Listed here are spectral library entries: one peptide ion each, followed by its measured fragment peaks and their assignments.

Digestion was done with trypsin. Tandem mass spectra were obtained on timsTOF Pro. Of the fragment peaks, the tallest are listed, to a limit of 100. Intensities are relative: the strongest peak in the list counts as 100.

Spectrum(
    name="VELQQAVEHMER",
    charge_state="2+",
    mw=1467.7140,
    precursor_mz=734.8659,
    ions=[(436.20, 1, "y7^2+"), (470.26, 2, "b4"), (471.27, 1), (564.27, 6, "y9^2+"), (570.32, 1), (572.26, 6, "y4"), (620.81, 9, "y10^2+"), (669.35, 3, "b6"), (701.30, 9, "y5"), (725.86, 3, "precursor-H2O^2+"), (800.37, 7, "y6"), (871.41, 10, "y7"), (982.45, 2), (999.47, 13, "y8"), (1109.50, 5), (1127.53, 5, "y9"), (1240.62, 1, "y10"), (1241.61, 7), (1369.65, 3, "y11"), (1432.69, 3), (1451.70, 6), (1468.72, 100, "precursor"), (2202.88, 2)]
)
Estimated probability: 99%

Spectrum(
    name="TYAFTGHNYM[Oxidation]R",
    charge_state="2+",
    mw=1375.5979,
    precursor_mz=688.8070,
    ions=[(237.13, 7, "a2"), (265.12, 6, "b2"), (318.14, 1, "b3-H2O"), (336.16, 4, "b3"), (455.22, 1), (488.72, 1), (493.22, 1), (513.22, 1), (524.75, 11, "y9-CH4SO^2+"), (526.23, 1), (535.26, 1, "y4-CH4SO"), (556.74, 3), (556.76, 5, "y9^2+"), (582.23, 2, "y4-NH3"), (599.26, 1, "y4"), (599.38, 1), (601.26, 1), (601.28, 1), (606.79, 3), (621.80, 1), (629.29, 2), (658.32, 1), (666.29, 1), (667.29, 1), (671.30, 1), (679.81, 3, "precursor-H2O^2+"), (711.32, 1), (729.34, 4, "y6-CH4SO"), (736.31, 2), (737.33, 2), (777.37, 2), (778.36, 2, "b7"), (793.34, 6, "y6"), (794.35, 6), (830.39, 6, "y7-CH4SO"), (875.37, 1, "b8-NH3"), (879.40, 2), (893.40, 1), (894.39, 10, "y7"), (977.46, 10, "y8-CH4SO"), (1027.46, 1), (1041.46, 14, "y8"), (1048.49, 5, "y9-CH4SO"), (1112.50, 12, "y9"), (1275.56, 8, "y10"), (1312.61, 21), (1359.59, 7), (1376.61, 100, "precursor")]
)
Estimated probability: 99%

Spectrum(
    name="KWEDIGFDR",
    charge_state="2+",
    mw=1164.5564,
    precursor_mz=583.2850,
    ions=[(298.15, 1, "b2-NH3"), (355.27, 1), (444.22, 3, "b3"), (494.24, 7, "y4"), (510.72, 2, "y8-NH3^2+"), (514.23, 1), (545.22, 4), (559.25, 5, "b4"), (566.77, 1), (607.32, 11, "y5"), (620.41, 3), (672.33, 2, "b5"), (713.31, 3), (719.37, 2), (722.35, 12, "y6"), (790.41, 1), (791.41, 2), (810.36, 14), (813.37, 1), (833.38, 3, "y7-H2O"), (851.39, 33, "y7"), (923.45, 5), (960.55, 1), (1003.44, 1), (1037.47, 36, "y8"), (1148.55, 13), (1165.35, 1), (1165.56, 100, "precursor")]
)
Estimated probability: 99%

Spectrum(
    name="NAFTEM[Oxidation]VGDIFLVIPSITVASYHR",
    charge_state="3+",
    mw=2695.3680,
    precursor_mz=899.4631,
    ions=[(288.13, 2), (301.16, 2), (333.15, 8, "b3"), (360.23, 2, "int. FLV"), (374.14, 2), (472.26, 2), (473.76, 2, "y8^2+"), (489.28, 2), (500.21, 3), (504.25, 1), (508.77, 2), (525.30, 3), (528.73, 2), (533.75, 5), (546.29, 2), (547.75, 3), (549.75, 2), (552.79, 1), (562.27, 6, "y4"), (595.39, 6), (596.24, 1), (597.37, 1), (604.24, 2), (608.79, 1), (617.80, 1), (618.38, 2), (620.78, 6), (622.34, 2, "y11^2+"), (622.84, 3, "y11^2+ 13C"), (627.30, 2), (633.24, 3), (633.31, 9, "y5"), (634.82, 3), (641.34, 2), (645.36, 7), (649.24, 5), (653.78, 1), (660.34, 1), (669.32, 3), (671.88, 2, "y12^2+"), (675.24, 2), (677.82, 3), (678.33, 4), (687.33, 3), (688.39, 5), (691.36, 2), (693.90, 2), (695.36, 2), (718.35, 2), (720.36, 2), (732.38, 2, "y6"), (733.38, 5), (733.47, 2), (751.47, 5), (759.44, 6), (787.83, 2), (791.34, 1, "b7-H2O"), (809.35, 9, "b7"), (821.38, 1), (829.40, 2), (833.43, 12, "y7"), (851.46, 2), (857.46, 2), (858.51, 2), (878.81, 2), (946.50, 4, "y8"), (976.02, 4), (980.43, 1), (981.39, 5, "b9"), (993.52, 3), (1020.50, 1), (1033.56, 2), (1034.54, 3), (1077.45, 3, "b10-NH3"), (1094.48, 6, "b10"), (1101.62, 2), (1110.58, 3), (1121.55, 7), (1130.59, 100, "y10"), (1133.09, 2), (1143.10, 2), (1145.66, 1), (1169.55, 2), (1182.62, 3, "y21^2+"), (1183.11, 6), (1223.54, 6, "b11-H2O"), (1241.54, 16, "b11"), (1243.67, 3, "y11"), (1244.68, 6), (1256.66, 2), (1268.65, 2), (1343.75, 2), (1355.64, 3), (1374.68, 4), (1453.69, 2, "b13"), (1729.98, 8), (1756.00, 9), (1799.97, 11), (2177.18, 4), (2260.31, 4)]
)
Estimated probability: 99%